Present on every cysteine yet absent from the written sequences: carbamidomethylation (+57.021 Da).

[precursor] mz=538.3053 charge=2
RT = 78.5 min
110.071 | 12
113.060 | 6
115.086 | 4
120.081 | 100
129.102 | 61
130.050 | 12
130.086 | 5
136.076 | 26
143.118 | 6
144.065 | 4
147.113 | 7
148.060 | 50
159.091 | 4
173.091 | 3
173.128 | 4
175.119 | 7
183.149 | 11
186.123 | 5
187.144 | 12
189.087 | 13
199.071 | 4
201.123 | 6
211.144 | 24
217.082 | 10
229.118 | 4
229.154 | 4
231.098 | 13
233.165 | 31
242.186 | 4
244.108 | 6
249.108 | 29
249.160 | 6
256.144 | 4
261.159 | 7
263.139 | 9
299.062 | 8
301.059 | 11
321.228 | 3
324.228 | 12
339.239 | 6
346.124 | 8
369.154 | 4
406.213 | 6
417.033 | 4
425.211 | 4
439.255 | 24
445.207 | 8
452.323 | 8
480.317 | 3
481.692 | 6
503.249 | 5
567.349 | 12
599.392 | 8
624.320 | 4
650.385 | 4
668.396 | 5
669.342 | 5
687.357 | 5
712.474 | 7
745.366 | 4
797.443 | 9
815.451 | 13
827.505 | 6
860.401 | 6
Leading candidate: FLKPLIDTE [secure]
Modified residues: none
Elemental formula: C51H82N10O15
Precursor error: -0.1 ppm
Bonds covered: 6 of 8
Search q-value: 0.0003
Protein: Cyclic nucleotide-gated channel alpha-1 (CNGA1, Q00194)
Position in protein: 663-671
Taxon: Bos taurus
Measured neutral mass: 1074.596 Da
Peptide ends: one end was not made by the enzyme
Order not fixed by the main ion series: F1-L2, P4-L5
Fragment matches: 120.081 is immonium F | 130.050 is y1-H2O | 148.060 is y1 | 183.149 is internal-PL-CO | 189.087 is internal-DT-CO | 199.071 is internal-DT-H2O | 201.123 is internal-ID-CO | 211.144 is internal-PL | 217.082 is internal-DT | 229.118 is internal-ID | 231.098 is y2-H2O | 233.165 is a2 | 242.186 is internal-LK | 249.108 is y2 | 261.159 is b2 | 324.228 is internal-PLI | 339.239 is internal-LKP | 346.124 is y3-H2O | 439.255 is internal-PLID | 452.323 is internal-LKPL | 599.392 is b5 | 669.342 is y6-H2O | 687.357 is y6 | 712.474 is b6 | 797.443 is y7-H2O | 815.451 is y7 | 827.505 is b7

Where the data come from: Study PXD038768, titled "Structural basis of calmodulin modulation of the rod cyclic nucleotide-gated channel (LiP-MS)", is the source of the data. Sample from Bos taurus. Limited proteolysis coupled to mass spectrometry (LiP-MS) was used to map structural changes in the rod cyclic nucleotide-gated channel when it binds calmodulin, directly in native bovine rod outer segment membranes. Membrane suspensions were incubated with increasing amounts of calmodulin (0-3 ug) and briefly digested with proteinase K (LiP), or mock-treated with water as trypsin-only controls, in quadruplicates. Conditions of this sample: material: rod outer segment membranes. Digestion enzyme: trypsin. MS instrument: Orbitrap Exploris 480 | fragmentation: HCD.